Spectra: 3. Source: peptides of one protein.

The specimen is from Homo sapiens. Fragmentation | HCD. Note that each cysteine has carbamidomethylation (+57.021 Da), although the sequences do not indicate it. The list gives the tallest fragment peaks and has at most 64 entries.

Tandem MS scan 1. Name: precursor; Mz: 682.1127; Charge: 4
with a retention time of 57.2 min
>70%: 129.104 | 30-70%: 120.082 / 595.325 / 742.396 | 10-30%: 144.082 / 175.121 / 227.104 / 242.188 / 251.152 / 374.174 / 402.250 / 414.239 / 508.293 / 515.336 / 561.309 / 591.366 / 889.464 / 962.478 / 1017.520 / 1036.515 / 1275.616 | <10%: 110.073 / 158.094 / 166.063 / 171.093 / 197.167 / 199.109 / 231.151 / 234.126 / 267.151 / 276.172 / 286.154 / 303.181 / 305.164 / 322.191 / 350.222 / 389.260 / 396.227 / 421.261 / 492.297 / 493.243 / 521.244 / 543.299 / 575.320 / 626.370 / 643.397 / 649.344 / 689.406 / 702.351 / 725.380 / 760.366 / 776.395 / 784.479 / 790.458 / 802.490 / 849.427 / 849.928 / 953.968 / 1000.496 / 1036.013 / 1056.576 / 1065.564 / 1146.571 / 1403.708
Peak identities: 175.121 [y1], 322.191 [y2], 421.261 [y3], 508.293 [y4], 595.325 [y5], 742.396 [y6], 889.464 [y7], 1017.520 [y8], 1146.571 [y9], 1275.616 [y10], 1403.708 [y11], 702.351 [y11 2+], 849.427 [y13 2+], 962.478 [y15 2+], 1036.013 [y16 2+], 242.188 [b2], 414.239 [b4], 802.490 [b7], 158.094 [y1-NH3], 305.164 [y2-NH3], 1000.496 [y8-NH3], 953.968 [y15-NH3 2+], 396.227 [b4-H2O], 199.109 [b4-NH3 2+], 784.479 [b7-H2O], 227.104 [int(PE)], 276.172 [int(KF)], 374.174 [int(FPE)], 389.260 [int(IKF)], 521.244 [int(FPEF)], 649.344 [int(PEFFK)], 120.082 [F immonium], 849.928 [y13 2+ 13C], 1036.515 [y16 2+ 13C]
Putative IDs:
1. LKGDIKFPEFFKEEQFFSSVFR (very high, 99%)

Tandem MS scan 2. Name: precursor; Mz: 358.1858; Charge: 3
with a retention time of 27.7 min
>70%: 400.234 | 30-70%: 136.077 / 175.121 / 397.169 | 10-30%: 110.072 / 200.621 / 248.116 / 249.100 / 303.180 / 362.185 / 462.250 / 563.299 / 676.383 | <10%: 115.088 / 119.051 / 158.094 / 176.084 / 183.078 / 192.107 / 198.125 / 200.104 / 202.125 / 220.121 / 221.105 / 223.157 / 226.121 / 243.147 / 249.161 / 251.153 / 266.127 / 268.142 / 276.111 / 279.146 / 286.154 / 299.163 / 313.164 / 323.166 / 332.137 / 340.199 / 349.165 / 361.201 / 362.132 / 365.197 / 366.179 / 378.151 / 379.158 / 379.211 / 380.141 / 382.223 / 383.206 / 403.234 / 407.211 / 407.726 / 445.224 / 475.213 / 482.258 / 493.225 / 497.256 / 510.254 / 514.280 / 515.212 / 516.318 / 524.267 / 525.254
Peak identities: 175.121 [y1], 303.180 [y2], 400.234 [y3], 200.621 [y3 2+], 563.299 [y4], 676.383 [y5], 397.169 [b3], 510.254 [b4], 158.094 [y1-NH3], 286.154 [y2-NH3], 382.223 [y3-H2O], 383.206 [y3-NH3], 192.107 [y3-NH3 2+], 379.158 [b3-H2O], 380.141 [b3-NH3], 493.225 [b4-NH3], 482.258 [a4], 198.125 [int(PQ-CO)], 223.157 [int(HL-CO)], 226.121 [int(PQ)], 251.153 [int(HL)], 266.127 [int(QH)], 379.211 [int(QHL)], 110.072 [H immonium], 136.077 [Y immonium]
Putative IDs:
1. MQHLYPQR (very high, 99%)

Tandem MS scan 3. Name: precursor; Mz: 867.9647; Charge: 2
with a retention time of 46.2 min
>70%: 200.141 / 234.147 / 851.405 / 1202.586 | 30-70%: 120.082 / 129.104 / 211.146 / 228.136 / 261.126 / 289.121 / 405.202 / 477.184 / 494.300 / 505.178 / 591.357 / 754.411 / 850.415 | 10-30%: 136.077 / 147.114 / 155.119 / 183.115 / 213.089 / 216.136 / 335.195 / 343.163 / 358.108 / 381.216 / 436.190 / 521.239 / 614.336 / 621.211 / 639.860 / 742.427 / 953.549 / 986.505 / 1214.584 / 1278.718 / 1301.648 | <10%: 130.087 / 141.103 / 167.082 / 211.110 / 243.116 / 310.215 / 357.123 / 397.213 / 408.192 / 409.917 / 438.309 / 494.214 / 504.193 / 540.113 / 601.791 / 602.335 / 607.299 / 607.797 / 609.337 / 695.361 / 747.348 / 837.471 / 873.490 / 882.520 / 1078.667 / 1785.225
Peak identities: 147.114 [y1], 234.147 [y2], 381.216 [y3], 494.300 [y4], 591.357 [y5], 754.411 [y6], 882.520 [y7], 953.549 [y8], 1278.718 [y11], 639.860 [y11 2+], 228.136 [b2], 343.163 [b3], 129.104 [y1-H2O], 130.087 [y1-NH3], 216.136 [y2-H2O], 211.110 [b2-NH3], 200.141 [a2], 211.146 [int(PL)], 213.089 [int(PD)], 261.126 [int(YP)], 397.213 [int(PDLA)], 120.082 [F immonium], 136.077 [Y immonium]
Putative IDs:
1. NIDNPDLAKYPLFSK (very high, 99%)

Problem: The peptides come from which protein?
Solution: tRNA wybutosine-synthesizing protein 5 (TYW5, A2RUC4).

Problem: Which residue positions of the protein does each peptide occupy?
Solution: MQHLYPQR (20-27), LKGDIKFPEFFKEEQFFSSVFR (128-149), NIDNPDLAKYPLFSK (199-213).

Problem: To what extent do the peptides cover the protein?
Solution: Out of 315 residues, 45; that is 14%.